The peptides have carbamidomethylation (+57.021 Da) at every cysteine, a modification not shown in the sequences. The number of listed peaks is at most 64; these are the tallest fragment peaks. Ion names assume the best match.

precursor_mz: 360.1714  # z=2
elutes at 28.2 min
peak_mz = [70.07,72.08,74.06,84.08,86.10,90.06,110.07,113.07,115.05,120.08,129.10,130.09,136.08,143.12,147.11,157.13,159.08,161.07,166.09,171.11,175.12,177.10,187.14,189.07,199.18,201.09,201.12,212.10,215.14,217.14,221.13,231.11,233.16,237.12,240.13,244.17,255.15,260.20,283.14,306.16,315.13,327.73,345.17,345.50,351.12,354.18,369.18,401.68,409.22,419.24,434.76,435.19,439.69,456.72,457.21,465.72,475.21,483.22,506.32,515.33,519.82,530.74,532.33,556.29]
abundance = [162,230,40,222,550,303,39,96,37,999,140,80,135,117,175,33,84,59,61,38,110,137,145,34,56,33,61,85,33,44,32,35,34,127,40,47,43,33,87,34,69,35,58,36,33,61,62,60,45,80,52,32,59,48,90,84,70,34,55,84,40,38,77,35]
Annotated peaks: {"y1 +A": 90.06, "y2 +F": 237.12, "b2 +GG": 115.05, "b3 +P": 212.10, "b4 +A": 283.14, "b5 +A": 354.18, "b6 +E": 483.22, "a4": 255.15, "internal PAA": 240.13, "internal PAAE": 369.18, "P immonium": 70.07, "F immonium": 120.08}
Best match: GGPAAEFA - 70% or something unlisted - 30%

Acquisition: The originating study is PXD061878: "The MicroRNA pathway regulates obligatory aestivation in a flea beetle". Organism(s): Psylliodes chrysocephalus. Sample conditions: material: whole body, adult females (pool of 4). Proteolysis was carried out with trypsin. Mass spectrometer Q Exactive, fragmentation HCD.